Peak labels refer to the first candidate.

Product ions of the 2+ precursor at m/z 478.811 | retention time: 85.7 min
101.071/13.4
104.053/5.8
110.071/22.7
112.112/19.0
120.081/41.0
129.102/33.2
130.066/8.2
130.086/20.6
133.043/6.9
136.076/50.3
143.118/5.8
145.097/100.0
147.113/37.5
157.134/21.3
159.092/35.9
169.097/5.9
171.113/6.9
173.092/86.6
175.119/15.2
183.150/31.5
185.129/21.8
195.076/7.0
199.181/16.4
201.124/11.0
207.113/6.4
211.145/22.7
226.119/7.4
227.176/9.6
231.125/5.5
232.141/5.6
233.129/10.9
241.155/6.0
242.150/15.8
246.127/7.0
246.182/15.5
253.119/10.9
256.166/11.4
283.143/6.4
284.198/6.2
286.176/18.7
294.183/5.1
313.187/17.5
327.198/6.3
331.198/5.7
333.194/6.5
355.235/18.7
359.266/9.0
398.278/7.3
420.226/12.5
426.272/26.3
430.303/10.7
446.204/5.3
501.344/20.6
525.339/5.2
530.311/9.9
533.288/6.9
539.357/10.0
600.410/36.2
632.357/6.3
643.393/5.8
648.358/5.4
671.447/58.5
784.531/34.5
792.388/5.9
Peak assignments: [(129.102, "y1-H2O"), (130.086, "y1-NH3"), (145.097, "a2"), (147.113, "y1"), (173.092, "b2"), (242.150, "internal AVA"), (246.182, "y2"), (256.166, "internal ALA"), (284.198, "internal LAV"), (286.176, "b3"), (313.187, "internal AVAA"), (355.235, "internal ALAV"), (359.266, "y3"), (430.303, "y4"), (501.344, "y5"), (600.410, "y6"), (671.447, "y7"), (784.531, "y8")]
Proposed sequence: TALAVAALVK (0.99)
Modifications: none; Calculated mass: 955.6066 Da; Backbone bonds with an ion: 8 of 9; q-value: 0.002; Protein match: Mitochondrial aldehyde dehydrogenase (692889, Q2F5Y9); Position in protein: 188-197; Protein's organism: Bombyx mori; Observed mass: 955.607 Da; Residues the ladder does not order: T1-A2

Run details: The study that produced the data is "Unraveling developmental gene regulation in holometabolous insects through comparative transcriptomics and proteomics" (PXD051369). Biological source: Bombyx mori. Conditions of this sample: material: whole animal; time: egg, freshly laid (white); stage: egg. The peptides come from proteins digested with trypsin. Acquisition: HCD on Orbitrap Exploris 480.